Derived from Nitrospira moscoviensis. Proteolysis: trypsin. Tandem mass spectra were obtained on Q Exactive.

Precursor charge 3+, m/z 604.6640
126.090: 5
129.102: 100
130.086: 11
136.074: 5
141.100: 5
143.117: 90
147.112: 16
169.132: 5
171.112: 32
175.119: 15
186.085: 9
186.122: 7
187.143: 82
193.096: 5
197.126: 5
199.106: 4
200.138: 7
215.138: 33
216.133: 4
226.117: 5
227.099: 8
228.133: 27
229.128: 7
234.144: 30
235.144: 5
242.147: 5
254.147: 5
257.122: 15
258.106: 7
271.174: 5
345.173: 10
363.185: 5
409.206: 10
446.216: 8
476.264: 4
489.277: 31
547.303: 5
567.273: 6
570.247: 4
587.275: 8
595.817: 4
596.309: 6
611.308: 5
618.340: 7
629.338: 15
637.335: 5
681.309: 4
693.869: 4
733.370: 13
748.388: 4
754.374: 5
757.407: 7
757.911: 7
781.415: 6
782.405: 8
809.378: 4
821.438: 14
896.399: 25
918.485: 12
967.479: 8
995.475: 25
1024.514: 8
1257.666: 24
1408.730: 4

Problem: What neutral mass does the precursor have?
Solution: 1810.970 Da, from (m/z − 1.00728) × 3.

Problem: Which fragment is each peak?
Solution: {"147.112": "y1 +K", "234.144": "y2 +S", "363.185": "y3 +E", "476.264": "y4 +L", "547.303": "y5 +A", "618.340": "y6 +A", "733.370": "y7 +D", "918.485": "y9 +GK", "1257.666": "y12 +PEI", "629.338": "y12++", "757.407": "y15++ +GAK", "821.438": "y17++ +GA", "171.112": "b2 +GL", "228.133": "b3 +G", "781.415": "b9", "129.102": "y1-H2O", "130.086": "y1-NH3", "216.133": "y2-H2O", "345.173": "y3-H2O", "143.117": "a2", "200.138": "a3", "186.085": "GAG internal", "242.147": "LGA internal", "257.122": "GAGA internal", "258.106": "DAA internal", "757.911": "y15++ M+1"}

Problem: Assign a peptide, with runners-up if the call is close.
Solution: GLGAGAKPEIGKDAALESK
Est. probability: 99%
Probable second peptide in the scan: TIVSQNSAFDK (2+), giving b2 215.138, y3 409.206, y5 567.273, y7 809.378, y9 995.475